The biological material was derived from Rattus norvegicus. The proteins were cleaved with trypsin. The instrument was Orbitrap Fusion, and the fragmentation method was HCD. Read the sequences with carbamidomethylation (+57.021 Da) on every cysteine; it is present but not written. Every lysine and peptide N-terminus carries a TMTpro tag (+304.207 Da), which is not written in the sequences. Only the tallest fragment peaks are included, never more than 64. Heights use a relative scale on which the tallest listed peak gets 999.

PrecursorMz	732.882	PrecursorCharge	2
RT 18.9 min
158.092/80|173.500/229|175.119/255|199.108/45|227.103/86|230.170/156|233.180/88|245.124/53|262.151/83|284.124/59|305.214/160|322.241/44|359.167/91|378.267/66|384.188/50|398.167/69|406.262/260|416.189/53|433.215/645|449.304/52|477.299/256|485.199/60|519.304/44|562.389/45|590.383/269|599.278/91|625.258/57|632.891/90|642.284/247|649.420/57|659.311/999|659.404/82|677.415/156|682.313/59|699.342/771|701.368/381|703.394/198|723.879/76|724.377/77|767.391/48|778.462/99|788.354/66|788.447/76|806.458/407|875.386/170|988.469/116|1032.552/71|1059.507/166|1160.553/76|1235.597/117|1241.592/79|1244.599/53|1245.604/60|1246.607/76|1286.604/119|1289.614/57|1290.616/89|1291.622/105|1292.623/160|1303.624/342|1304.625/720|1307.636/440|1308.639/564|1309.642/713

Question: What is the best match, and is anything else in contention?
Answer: TALSEPEGNSR - 0.99

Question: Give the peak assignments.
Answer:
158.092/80 y1-NH3+|173.500/229 none|175.119/255 y1+|199.108/45 int. EP-CO|227.103/86 int. EP|230.170/156 none|233.180/88 none|245.124/53 y2-NH3+|262.151/83 y2+|284.124/59 int. PEG|305.214/160 tag ion|322.241/44 none|359.167/91 y3-NH3+|378.267/66 a1+|384.188/50 none|398.167/69 int. PEGN|406.262/260 b1+|416.189/53 y4-NH3+|433.215/645 y4+|449.304/52 a2+|477.299/256 b2+|485.199/60 int. PEGNS|519.304/44 none|562.389/45 a3+|590.383/269 b3+|599.278/91 none|625.258/57 none|632.891/90 none|642.284/247 y6-NH3+|649.420/57 a4+|659.311/999 y6+|659.404/82 b4-H2O+|677.415/156 b4+|682.313/59 none|699.342/771 none|701.368/381 none|703.394/198 none|723.879/76 parent-H2O++|724.377/77 parent-NH3++|767.391/48 none|778.462/99 a5+|788.354/66 y7+|788.447/76 b5-H2O+|806.458/407 b5+|875.386/170 y8+|988.469/116 y9+|1032.552/71 b7+|1059.507/166 y10+|1160.553/76 none|1235.597/117 none|1241.592/79 none|1244.599/53 none|1245.604/60 none|1246.607/76 none|1286.604/119 none|1289.614/57 none|1290.616/89 none|1291.622/105 none|1292.623/160 none|1303.624/342 none|1304.625/720 none|1307.636/440 none|1308.639/564 none|1309.642/713 none